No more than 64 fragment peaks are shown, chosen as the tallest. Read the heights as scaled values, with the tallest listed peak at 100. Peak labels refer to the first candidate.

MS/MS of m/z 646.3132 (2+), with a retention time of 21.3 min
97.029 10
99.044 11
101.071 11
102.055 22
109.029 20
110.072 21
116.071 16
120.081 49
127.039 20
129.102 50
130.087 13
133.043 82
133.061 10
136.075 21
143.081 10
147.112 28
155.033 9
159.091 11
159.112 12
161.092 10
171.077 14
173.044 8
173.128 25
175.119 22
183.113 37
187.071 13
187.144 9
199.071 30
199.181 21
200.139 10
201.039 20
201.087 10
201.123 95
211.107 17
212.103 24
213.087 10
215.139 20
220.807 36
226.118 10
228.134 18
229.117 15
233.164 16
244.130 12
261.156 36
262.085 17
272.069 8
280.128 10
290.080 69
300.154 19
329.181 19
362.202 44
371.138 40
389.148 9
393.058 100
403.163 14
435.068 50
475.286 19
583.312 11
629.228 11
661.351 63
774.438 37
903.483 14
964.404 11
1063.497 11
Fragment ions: a1+ 102.055 | y1-H2O+ 129.102 | y1-NH3+ 130.087 | Imm-C(cam) 133.043 | y1+ 147.112 | a2+ 201.123 | b2-H2O+ 211.107 | b2+ 229.117 | y2-NH3+ 244.130 | y2+ 261.156 | int EIG 300.154 | int ITN 329.181 | y3+ 362.202 | b3-H2O+ 371.138 | b3+ 389.148 | int C(cam)EI 403.163 | y4+ 475.286 | y6+ 661.351 | y7+ 774.438 | y8+ 903.483 | y9+ 1063.497
Likeliest peptide: EVC(cam)EIGEITNK
Estimated probability: 0.99
Mods: carbamidomethylation on C3 | Backbone bonds with an ion: 8 of 10 | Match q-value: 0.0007 | Organism: Plasmodium falciparum | Residues whose order the peaks leave open: E1-V2, G6-E7

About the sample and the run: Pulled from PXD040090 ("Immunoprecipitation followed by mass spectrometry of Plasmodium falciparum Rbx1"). In terms of species, the sample is from Plasmodium falciparum 3D7. The proteins had been digested by trypsin. Which instrument and fragmentation? Q Exactive HF and HCD.